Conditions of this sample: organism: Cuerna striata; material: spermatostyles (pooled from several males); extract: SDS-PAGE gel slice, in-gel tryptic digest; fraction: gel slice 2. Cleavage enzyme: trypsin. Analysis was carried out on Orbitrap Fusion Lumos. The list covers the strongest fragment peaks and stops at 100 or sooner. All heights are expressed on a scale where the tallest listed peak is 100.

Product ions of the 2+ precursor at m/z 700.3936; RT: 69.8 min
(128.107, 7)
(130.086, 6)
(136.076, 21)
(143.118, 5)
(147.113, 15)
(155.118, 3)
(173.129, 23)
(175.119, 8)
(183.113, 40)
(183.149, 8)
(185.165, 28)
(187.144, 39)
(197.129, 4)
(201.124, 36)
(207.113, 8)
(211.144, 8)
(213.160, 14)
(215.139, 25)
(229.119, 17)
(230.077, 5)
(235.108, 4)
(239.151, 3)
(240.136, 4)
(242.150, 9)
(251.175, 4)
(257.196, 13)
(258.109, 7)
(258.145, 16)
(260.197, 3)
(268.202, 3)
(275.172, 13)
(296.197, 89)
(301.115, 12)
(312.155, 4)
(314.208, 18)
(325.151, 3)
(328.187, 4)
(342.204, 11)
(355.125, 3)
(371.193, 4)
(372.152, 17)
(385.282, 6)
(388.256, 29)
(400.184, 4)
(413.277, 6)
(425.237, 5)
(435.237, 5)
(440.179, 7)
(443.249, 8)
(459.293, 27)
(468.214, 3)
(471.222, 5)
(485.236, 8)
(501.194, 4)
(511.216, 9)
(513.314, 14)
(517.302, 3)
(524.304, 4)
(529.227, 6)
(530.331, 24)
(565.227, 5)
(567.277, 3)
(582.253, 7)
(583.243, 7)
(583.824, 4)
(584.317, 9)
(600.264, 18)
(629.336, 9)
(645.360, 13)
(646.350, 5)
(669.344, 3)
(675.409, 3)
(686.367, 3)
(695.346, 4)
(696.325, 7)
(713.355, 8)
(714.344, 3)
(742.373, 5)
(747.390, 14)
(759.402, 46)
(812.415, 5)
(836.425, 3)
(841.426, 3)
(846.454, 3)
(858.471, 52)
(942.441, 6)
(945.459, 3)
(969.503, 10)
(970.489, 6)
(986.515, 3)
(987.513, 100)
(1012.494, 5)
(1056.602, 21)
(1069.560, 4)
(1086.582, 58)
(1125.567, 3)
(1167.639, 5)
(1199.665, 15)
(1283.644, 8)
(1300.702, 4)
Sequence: VTLVEVNDAALQK [almost certain, 99%]
Mods: none
Elemental formula: C61H106N16O21
Theoretical neutral mass: 1398.7718 Da
Precursor error: +0.6 ppm
Share of listed intensity explained: 71%
Backbone bonds with an ion: 12 of 12
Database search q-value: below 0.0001
Observed mass: 1398.773 Da
Peaks accounted for: 130.086 [y1-NH3]; 147.113 [y1]; 173.129 [a2]; 183.113 [b2-H2O]; 185.165 [int. LV-CO]; 187.144 [int. TL-CO]; 197.129 [int. TL-H2O]; 201.124 [b2]; 213.160 [int. LV]; 215.139 [int. TL]; 229.119 [int. VE]; 230.077 [int. ND]; 242.150 [int. LQ]; 258.109 [int. DAA]; 258.145 [y2-NH3]; 275.172 [y2]; 296.197 [b3-H2O]; 301.115 [int. NDA]; 314.208 [b3]; 328.187 [int. VEV]; 342.204 [int. LVE]; 371.193 [int. DAAL]; 372.152 [int. NDAA]; 385.282 [a4]; 388.256 [y3]; 400.184 [int. VNDA]; 413.277 [b4]; 443.249 [int. TLVE]; 459.293 [y4]; 524.304 [b5-H2O]; 530.331 [y5]; 645.360 [y6]; 742.373 [y7-NH3]; 759.402 [y7]; 858.471 [y8]; 969.503 [y9-H2O]; 970.489 [y9-NH3]; 987.513 [y9]; 1069.560 [y10-NH3]; 1086.582 [y10]; 1199.665 [y11]; 1300.702 [y12]